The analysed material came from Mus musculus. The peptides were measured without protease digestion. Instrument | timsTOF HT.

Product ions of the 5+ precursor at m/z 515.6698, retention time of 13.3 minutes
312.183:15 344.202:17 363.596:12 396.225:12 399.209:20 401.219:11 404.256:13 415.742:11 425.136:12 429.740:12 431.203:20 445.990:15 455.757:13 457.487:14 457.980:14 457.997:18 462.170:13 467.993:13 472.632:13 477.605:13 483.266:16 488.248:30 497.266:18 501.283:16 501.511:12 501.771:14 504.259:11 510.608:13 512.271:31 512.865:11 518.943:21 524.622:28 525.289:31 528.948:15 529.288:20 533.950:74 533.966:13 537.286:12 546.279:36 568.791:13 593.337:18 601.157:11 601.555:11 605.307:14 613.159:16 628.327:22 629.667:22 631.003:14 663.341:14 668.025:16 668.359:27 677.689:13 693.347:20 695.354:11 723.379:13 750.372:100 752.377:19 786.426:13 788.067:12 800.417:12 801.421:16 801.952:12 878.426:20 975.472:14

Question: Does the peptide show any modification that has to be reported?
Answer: No reportable modification.

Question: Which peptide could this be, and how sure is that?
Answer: RGPSRMKPFKYNHPQGFFSHR (prob. 0.99)

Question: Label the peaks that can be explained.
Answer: 312.183 [y2]; 399.209 [y3]; 546.279 [y4]; 693.347 [y5]; 750.372 [y6]; 878.426 [y7]; 975.472 [y8]; 488.248 [y8^2+]; 455.757 [b8^2+]; 529.288 [b9^2+]; 593.337 [b10^2+]; 800.417 [b13^2+]; 533.950 [b13^3+]; 431.203 [y7-17^2+]; 537.286 [b5-17]; 723.379 [b12-17^2+]; 512.271 [p-17^5+]

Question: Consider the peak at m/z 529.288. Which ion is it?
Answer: The peak at m/z 529.288 is assigned to b9^2+, which represents the first 9 residues (RGPSRMKPF), charge 2+.

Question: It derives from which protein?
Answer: THO complex subunit 5 homolog (Thoc5, Q8BKT7), residues 663 to 683.